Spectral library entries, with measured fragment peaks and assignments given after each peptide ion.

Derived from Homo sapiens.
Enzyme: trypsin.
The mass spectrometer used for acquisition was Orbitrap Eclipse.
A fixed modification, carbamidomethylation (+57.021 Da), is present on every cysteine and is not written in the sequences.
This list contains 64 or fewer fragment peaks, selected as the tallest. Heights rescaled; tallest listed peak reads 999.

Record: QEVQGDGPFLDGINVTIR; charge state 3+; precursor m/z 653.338
175.1189: 74 y1
181.5390: 39
199.1804: 26
217.1334: 48
228.1342: 35 int VQ
229.1182: 42 int EV
258.1084: 53 b2
274.1550: 26
286.1396: 49 int LDG
288.2030: 52 y2
312.1554: 25
339.1663: 26 b3-H2O
340.1502: 39 b3-NH3
353.2183: 33
357.1768: 86 b3
357.6562: 27
383.1799: 72
389.2507: 227 y3
397.1773: 30
400.1826: 27 int VQGD
406.1826: 115
431.0867: 28
456.7141: 47
465.7194: 66
467.2249: 48 b4-H2O
468.2089: 31 b4-NH3
473.2394: 32 int PFLD
479.7168: 78
485.2354: 95 b4
488.3191: 145 y4
500.7929: 45 y9^2
530.2608: 54 int PFLDG
536.2588: 55
585.3356: 30 y5-NH3
602.3618: 730 y5
613.3304: 45
622.2828: 26
622.8535: 42 y11^2
639.2730: 69 b6-H2O
647.2697: 28
657.2838: 102 b6
696.2947: 89 b7-H2O
697.2791: 54 b7-NH3
702.3093: 35
714.3051: 385 b7
715.4459: 132 y6
737.3856: 25 y14^2
772.4674: 620 y7
811.3583: 32 b8
830.3677: 26
836.3819: 38
869.4835: 83 y8-H2O
870.4734: 46 y8-NH3
887.4940: 999 y8
940.4153: 153 b9-H2O
958.4260: 379 b9
982.5710: 45 y9-H2O
1000.5782: 234 y9
1071.5099: 40 b10
1079.5043: 43
1147.6461: 65 y10
1186.5366: 28 b11
1225.5481: 30 b12-H2O
1243.5582: 119 b12
Assignment confidence: 99%

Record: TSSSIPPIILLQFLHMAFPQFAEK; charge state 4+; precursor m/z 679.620
157.0856: 39
161.0920: 30 a2
177.1120: 25
181.5401: 999
181.5451: 60
181.5474: 27
189.0865: 31 b2
227.1754: 21
283.1753: 23
287.1479: 42
308.1966: 40 int IPP
335.6736: 43
345.1400: 21 b4-H2O
360.1895: 38 y6^2
421.2805: 38 int IPPI
437.3124: 22 int PIIL
440.2135: 27
448.2386: 21 a5
448.7584: 24
458.2234: 50 b5-H2O
476.2360: 20 b5
534.3651: 25 int PPIIL
561.8408: 24
571.8059: 48
573.2876: 37 b6
635.2225: 22
667.6870: 20
670.3417: 25 b7
671.3438: 28
673.6935: 21
715.3967: 25
719.3719: 100 y6
733.3666: 27 y12^2
747.4131: 74 y19^3
747.7483: 152 y19^3+i
783.4243: 52 b8
788.3905: 22 y13-H2O^2
788.8849: 40 y13-NH3^2
797.3962: 69 y13^2
797.8981: 80 y13^2+i
824.4762: 21 b15^2
853.9384: 160 y14^2
860.4842: 20
866.4403: 52 y7
880.4908: 22
896.5088: 45 b9
902.4657: 22
910.4803: 88 y15^2
910.9816: 185 y15^2+i
937.4765: 22 y8
938.4804: 23 y8+i
967.0221: 80 y16^2
967.5234: 118 y16^2+i
1024.0667: 73
1068.5145: 27 y9
1072.5905: 40
1095.6096: 20
1120.6167: 25 y19^2
1142.6012: 22
1205.5745: 47 y10
1452.1108: 24
1465.7338: 19 y12
1838.2903: 21
1950.9617: 21
Assignment confidence: 99%

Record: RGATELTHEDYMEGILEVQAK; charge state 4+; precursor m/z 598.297
215.1399: 28 int LT
218.1508: 37 y2
228.1351: 14 int VQ
243.1349: 50 int EL
261.0914: 10 int ME
318.1132: 19 int MEG
328.1993: 20 y3-H2O
329.1833: 27 y3-NH3
339.1678: 15 int EVQ-H2O
344.2070: 148 y6^2
346.2099: 44 y3
357.1785: 14 int EVQ
400.7493: 14 y7^2
433.7296: 16 b8^2
445.2790: 185 y4
498.2513: 32 b9^2
511.8951: 25 b13^3
515.2598: 12 b5
530.9024: 32 b14^3
541.3007: 11
555.7653: 249 b10^2
556.3106: 30 y5-H2O
559.2655: 12
559.5997: 15
568.5976: 11 b15^3
574.3224: 389 y5
594.0478: 10 precursor-NH3^4
606.2922: 11 b16^3
623.2999: 136
628.2925: 11 b11-H2O^2
628.3449: 18 b6
637.2977: 475 b11^2
687.4074: 613 y6
688.8204: 46
693.8127: 13 b12-H2O^2
701.6572: 12
702.8181: 247 b12^2
729.3931: 29 b7
753.3425: 16
758.3347: 12 b13-H2O^2
767.3402: 172 b13^2
781.8540: 14
786.8463: 47 b14-H2O^2
795.8521: 999 b14^2
800.4916: 29 y7
829.3912: 10
838.3962: 72
843.3885: 17 b15-H2O^2
843.8898: 20 b15-H2O^2+i
852.3940: 204 b15^2
857.5144: 94 y8
866.4530: 25 b8
908.9363: 15 b16^2
973.4580: 12 b17^2
986.5582: 24 y9
995.4968: 12 b9
1110.5248: 19 b10
1273.5891: 13 b11
Assignment confidence: 99%

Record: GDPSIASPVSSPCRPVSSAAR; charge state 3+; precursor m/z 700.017
157.0972: 15 int PS-CO
167.0816: 27 int PS-H2O
173.0557: 12 b2
181.5395: 27
185.0921: 59 int PS
270.1086: 12 b3
280.1656: 46 int PSI-H2O
298.1763: 38 int PSI
312.1192: 11
339.1301: 66 b4-H2O
357.1406: 45 b4
369.2135: 39 int PSIA
424.2193: 20
438.2349: 15
442.2298: 22 a5
452.2142: 112 b5-H2O
456.2456: 23 int PSIAS
470.2247: 119 b5
523.2513: 19 b6-H2O
541.2620: 117 b6
550.7853: 20 y10^2
594.3014: 17 y11^2
610.2833: 24 b7-H2O
623.9771: 14
628.2939: 90 b7
636.6636: 56
637.8174: 34 y12^2
642.6672: 556 y19^3
687.3512: 13 y13^2
690.8962: 21
694.0130: 58 precursor-H2O^3
727.3661: 13 y14-NH3^2
735.8779: 520 y14^2
744.4252: 10
770.8857: 10 y15-NH3^2
779.3938: 565 y15^2
805.9073: 25 y16-H2O^2
806.4076: 29 b9-H2O
814.9125: 999 y16^2
843.4932: 10
862.4484: 10 y17-H2O^2
871.4543: 184 y17^2
905.9648: 17 y18-H2O^2
914.9703: 148 y18^2
919.9626: 26
963.4966: 56 y19^2
1083.5361: 10 y10-NH3
Assignment confidence: 99%

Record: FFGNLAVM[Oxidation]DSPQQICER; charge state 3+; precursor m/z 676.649
175.1190: 77 y1
181.5394: 37
226.1187: 126 int PQ
263.0698: 131 int M[Oxidation]D
267.1494: 294 a2
285.1559: 46 int GNL
295.1443: 128 b2
304.1618: 72 y2
339.1666: 40
350.1019: 78 int M[Oxidation]DS
352.1658: 35 b3
354.1774: 85 int PQQ
356.1931: 40 int GNLA
362.1383: 54 int VM[Oxidation]D
432.2245: 34 int FGNL
433.1755: 35 int AVM[Oxidation]D
448.7208: 50
449.1704: 37 int VM[Oxidation]DS
455.2617: 35
457.2139: 156 y7-NH3^2
464.1927: 455 y3
465.7271: 775 y7^2
466.2094: 69 b4
486.2352: 53
509.2433: 87 y8^2
520.2076: 49
534.2714: 56
549.7503: 73
551.2982: 51 a5
562.2665: 70 b5-NH3
577.2769: 376 y4
579.2928: 133 b5
585.3036: 37
605.3088: 56
631.2690: 35 y10-H2O^2
633.3033: 118 b6-NH3
640.2746: 174 y10^2
650.3303: 138 b6
670.6459: 48 precursor-H2O^3
670.9791: 65 precursor-NH3^3
688.3089: 54 y5-NH3
689.8087: 72 y11^2
704.3777: 38
705.3354: 480 y5
725.3274: 42 y12^2
726.3337: 69
732.3724: 200 b7-NH3
749.3987: 171 b7
782.8759: 36
816.3667: 97 y6-NH3
833.3942: 200 y6
858.8953: 42 y15-NH3^2
867.4016: 52 y15^2
896.4328: 39 b8
909.4552: 48
913.4208: 76 y7-NH3
930.4468: 999 y7
1011.4611: 85 b9
1017.4788: 147 y8
1080.4825: 78 b10-H2O
1081.4733: 83 b10-NH3
1098.4930: 192 b10
1132.5059: 214 y9
1279.5414: 69 y10
Assignment confidence: 99%